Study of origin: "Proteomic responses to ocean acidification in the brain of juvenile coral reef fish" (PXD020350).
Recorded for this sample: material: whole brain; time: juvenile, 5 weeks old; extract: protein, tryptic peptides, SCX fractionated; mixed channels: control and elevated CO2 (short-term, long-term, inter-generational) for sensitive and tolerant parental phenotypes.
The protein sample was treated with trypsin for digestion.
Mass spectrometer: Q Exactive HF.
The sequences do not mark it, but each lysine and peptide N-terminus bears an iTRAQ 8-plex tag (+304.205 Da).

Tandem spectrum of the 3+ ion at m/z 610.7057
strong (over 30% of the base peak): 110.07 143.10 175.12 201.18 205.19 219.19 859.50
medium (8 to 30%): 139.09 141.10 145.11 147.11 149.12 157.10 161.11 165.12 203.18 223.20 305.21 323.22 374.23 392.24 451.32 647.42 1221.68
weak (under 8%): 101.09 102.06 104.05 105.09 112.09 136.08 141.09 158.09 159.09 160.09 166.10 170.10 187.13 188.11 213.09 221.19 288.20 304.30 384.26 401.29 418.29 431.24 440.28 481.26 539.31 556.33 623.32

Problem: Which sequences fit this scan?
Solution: SFKPDFVLIR
Reliability: 0.99

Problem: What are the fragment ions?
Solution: imm R-NH3 at 112.09, y1-NH3 at 158.09, y1 at 175.12, y2 at 288.20, intact tag at 305.21, y3-NH3 at 384.26, b1 at 392.24, y3 at 401.29, b2 at 539.31, y5 at 647.42, y7 at 859.50

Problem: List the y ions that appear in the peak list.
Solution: y1, y2, y3, y5 and y7.

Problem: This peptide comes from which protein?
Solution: Synapsin-1 (A0A3Q1FM25), residues 161 to 170; it is shared, with other genes numbering 1.